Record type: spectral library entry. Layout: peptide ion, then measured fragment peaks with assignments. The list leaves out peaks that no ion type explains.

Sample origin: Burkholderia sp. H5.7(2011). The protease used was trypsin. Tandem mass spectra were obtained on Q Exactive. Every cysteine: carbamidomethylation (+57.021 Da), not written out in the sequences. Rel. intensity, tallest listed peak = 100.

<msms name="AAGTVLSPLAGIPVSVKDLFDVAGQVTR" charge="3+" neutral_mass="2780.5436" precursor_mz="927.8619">
<mz>201.123 242.149 283.141 301.150 339.205 369.211 382.209 400.218 452.286 495.293 582.321 631.356 730.414 845.441 865.977 951.024 986.540 992.509 1091.623 1105.584 1135.138 1191.680 1220.623 1348.697 1730.950</mz>
<h>6.3 7.4 37.0 20.0 24.5 6.7 34.3 17.6 19.9 14.4 17.1 6.8 19.8 13.0 74.8 15.2 15.3 13.4 94.5 17.7 69.3 41.4 15.4 16.1 100.0</h>
<ann>"internal TV" "internal LAG" "b(4)-H2O" "b(4)" "internal PLAG" "internal SPLA" "b(5)-H2O" "b(5)" "internal PLAGI" "b(6)-H2O" "b(7)-H2O" "y(6)" "y(7)" "y(8)" "y(16)++" "y(18)++" "y(19)++" "y(9)" "y(21)++" "y(10)" "y(22)++" "y(23)++" "y(11)" "y(12)" "y(16)"</ann>
</msms>
Conf.: 99%

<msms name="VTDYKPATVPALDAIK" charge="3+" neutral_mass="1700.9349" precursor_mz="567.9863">
<mz>129.102 130.086 136.076 141.102 147.113 157.133 169.097 173.128 185.128 201.123 260.195 282.180 292.164 300.154 316.153 364.220 397.208 468.244 479.208 559.345 607.306 630.380 727.434 858.429 876.438 1095.624</mz>
<h>80.1 8.3 70.5 7.5 24.3 32.4 18.0 25.4 7.0 18.4 7.2 7.7 6.3 8.1 5.0 63.7 16.0 27.7 5.9 9.1 5.1 20.5 100.0 20.5 24.5 23.8</h>
<ann>"y(1)-H2O" "y(1)-NH3" "imm. Y" "internal PA-CO" "y(1)" "internal AL-CO" "internal PA" "a(2)" "internal AL" "b(2)" "y(2)" "internal PAL" "internal YK" "internal ALD" "b(3)" "y(7)++" "internal PALD" "internal PALDA" "b(4)" "y(5)" "b(5)" "y(6)" "y(7)" "b(8)-H2O" "b(8)" "y(11)"</ann>
</msms>
Conf.: 99%